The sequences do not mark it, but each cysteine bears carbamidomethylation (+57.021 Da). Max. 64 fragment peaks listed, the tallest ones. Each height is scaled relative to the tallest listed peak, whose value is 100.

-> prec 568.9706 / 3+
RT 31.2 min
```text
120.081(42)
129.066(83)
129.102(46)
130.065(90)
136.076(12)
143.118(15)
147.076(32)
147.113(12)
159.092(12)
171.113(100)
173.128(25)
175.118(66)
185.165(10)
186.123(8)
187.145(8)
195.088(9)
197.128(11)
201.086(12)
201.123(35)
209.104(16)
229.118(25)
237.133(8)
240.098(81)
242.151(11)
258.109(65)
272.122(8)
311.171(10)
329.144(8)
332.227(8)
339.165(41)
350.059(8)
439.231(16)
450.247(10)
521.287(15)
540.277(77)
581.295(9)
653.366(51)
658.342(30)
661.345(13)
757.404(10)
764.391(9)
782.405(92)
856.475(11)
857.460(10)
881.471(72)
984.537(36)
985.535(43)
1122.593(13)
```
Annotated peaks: 175.118 -> y1, 450.247 -> y3, 521.287 -> y4, 658.342 -> y5, 757.404 -> y6, 856.475 -> y7, 984.537 -> y9, 171.113 -> b2, 242.151 -> b3, 143.118 -> a2, 272.122 -> int(AEA), 329.144 -> int(GAEA), 120.081 -> imm. F, 985.535 -> y9 isotope
Peptide: LGAEAAAHGAVVHAFQR
Chance of being right: 0.99
Modifications: none
Elemental formula: C75H117N25O21
Calculated mass: 1703.8856 Da
Error: +2.6 ppm
Explained intensity: 28%
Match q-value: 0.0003
Neutral mass: 1703.890 Da
Order not shown by the fragments: L1-G2, E4-H8, G9-A10, F15-Q16
Looks chimeric with: EQVEITTYR/2 at m/z 569.79, with 258.109 -> b2, 439.231 -> y3, 540.277 -> y4, 653.366 -> y5, 782.405 -> y6, 881.471 -> y7

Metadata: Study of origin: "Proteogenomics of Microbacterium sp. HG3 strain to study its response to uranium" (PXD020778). The sample is from Microbacterium sp. Sample conditions: strain: HG3. The protein sample was treated with trypsin for digestion. MS instrument: Q Exactive HF.